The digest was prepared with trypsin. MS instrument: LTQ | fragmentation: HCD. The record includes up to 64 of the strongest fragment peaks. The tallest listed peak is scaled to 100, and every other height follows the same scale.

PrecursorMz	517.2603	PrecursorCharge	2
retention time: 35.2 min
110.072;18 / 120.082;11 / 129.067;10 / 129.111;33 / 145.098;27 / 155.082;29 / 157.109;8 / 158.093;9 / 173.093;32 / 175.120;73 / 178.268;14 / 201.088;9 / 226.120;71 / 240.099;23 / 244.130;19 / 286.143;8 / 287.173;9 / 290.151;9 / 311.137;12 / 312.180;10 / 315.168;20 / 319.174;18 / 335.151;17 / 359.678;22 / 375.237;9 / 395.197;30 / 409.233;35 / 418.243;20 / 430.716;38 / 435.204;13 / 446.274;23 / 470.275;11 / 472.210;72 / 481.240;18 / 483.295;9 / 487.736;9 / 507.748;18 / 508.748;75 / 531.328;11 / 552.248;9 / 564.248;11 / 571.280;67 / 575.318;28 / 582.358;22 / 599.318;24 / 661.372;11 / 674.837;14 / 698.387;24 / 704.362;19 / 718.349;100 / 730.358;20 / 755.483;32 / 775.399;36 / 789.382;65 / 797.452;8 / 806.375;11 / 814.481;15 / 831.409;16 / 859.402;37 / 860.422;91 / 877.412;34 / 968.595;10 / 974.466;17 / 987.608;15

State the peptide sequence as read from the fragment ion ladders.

Precursor (2+) at m/z 517.2603: neutral mass 1032.506 Da.

y ions in order from the C-terminus, measured from water plus a proton (19.018):
y1 175.120: +156.102 = R
y3 435.204: +260.084 = a gap consistent with E + M
y4 564.248: +129.044 = E
y6 806.375: +242.127 = a gap consistent with E + L/I, or K + N
y7 877.412: +71.037 = A
The last y ion falls 156.10 short of MH+, which corresponds to R

b series (read from the N-terminus; start 1.007, a proton):
b 470.275: +469.268 = an unresolved gap
b 599.318: +129.043 = E
b 730.358: +131.040 = M
b 859.402: +129.044 = E
What is left from the last b ion to MH+ less water: 156.10 = R

Combined: RA<gap 242.127>EMER. These steps give only the mass of each gap.

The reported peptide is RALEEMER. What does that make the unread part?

The gap of 242.127 is LE, calculated 242.127.
Whole peptide: calculated 1032.502 Da, measured 1032.506.

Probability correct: 99%
Fragment annotation: [(508.748, "p-NH3 2+"), (175.120, "y1"), (859.402, "b7"), (877.412, "y7"), (599.318, "b5"), (730.358, "b6"), (831.409, "a7"), (435.204, "y3"), (806.375, "y6"), (564.248, "y4"), (470.275, "b4"), (158.093, "y1-NH3"), (157.109, "y1-H2O")]